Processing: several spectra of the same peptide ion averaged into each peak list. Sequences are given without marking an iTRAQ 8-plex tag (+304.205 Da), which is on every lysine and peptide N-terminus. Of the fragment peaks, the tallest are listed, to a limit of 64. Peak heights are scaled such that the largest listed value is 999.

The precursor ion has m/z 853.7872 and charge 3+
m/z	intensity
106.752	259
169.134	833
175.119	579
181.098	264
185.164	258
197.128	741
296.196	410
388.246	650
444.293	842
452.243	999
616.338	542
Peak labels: int. PV-28 169.13, y1 175.12, int. PV 197.13, int. PVV 296.20, y4 444.29, b1 452.24, y6 616.34
Best hit: M(ox)PTFFETFPVVLVDGDGIVR, possible

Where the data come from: Sampled organism(s): Arabidopsis thaliana. Peptide fragmentation: HCD.